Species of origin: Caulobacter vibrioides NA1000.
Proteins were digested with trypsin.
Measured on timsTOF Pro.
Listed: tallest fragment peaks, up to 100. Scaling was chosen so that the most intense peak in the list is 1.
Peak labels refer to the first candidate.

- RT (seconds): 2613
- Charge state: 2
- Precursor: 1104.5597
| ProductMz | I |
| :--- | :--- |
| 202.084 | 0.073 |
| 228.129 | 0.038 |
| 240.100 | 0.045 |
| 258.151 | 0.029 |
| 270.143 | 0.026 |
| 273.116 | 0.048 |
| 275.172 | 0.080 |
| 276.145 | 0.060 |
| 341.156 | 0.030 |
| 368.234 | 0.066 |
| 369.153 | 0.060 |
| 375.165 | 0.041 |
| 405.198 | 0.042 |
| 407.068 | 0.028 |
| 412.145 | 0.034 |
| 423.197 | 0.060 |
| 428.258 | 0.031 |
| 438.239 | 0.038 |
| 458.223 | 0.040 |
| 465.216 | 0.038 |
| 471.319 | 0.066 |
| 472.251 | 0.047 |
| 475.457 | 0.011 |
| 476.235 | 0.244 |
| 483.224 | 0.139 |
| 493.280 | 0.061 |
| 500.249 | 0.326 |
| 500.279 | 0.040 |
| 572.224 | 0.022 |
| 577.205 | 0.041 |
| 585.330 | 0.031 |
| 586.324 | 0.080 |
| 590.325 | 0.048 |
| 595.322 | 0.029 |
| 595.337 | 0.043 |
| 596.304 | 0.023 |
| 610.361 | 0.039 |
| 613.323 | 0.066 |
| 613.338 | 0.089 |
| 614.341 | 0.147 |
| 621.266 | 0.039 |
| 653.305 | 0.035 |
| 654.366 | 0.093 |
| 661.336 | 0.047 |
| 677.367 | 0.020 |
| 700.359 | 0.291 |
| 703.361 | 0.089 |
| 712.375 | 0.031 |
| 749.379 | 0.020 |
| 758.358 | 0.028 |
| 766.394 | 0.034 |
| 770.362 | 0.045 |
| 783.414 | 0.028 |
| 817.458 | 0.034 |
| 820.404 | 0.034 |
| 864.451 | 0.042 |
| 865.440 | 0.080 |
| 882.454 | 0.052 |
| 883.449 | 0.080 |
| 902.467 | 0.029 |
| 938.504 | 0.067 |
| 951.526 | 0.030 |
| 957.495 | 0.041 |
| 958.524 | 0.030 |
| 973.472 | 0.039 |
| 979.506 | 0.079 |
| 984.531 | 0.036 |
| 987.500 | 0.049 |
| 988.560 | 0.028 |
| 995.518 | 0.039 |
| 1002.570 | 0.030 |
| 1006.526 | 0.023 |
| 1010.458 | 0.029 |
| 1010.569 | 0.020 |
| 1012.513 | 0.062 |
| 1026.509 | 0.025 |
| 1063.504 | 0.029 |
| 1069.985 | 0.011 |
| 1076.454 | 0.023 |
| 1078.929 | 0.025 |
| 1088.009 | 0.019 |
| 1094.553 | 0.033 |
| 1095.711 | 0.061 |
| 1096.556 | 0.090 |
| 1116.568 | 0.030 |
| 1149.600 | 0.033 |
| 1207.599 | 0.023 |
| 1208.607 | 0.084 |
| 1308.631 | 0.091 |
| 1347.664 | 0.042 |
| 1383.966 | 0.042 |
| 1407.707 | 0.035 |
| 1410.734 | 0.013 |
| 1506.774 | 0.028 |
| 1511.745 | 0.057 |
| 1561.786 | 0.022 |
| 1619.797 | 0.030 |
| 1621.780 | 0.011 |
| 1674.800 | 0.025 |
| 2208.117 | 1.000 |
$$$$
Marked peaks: none made
Interpretation: no reliable match
Observed mass: 2207.105 Da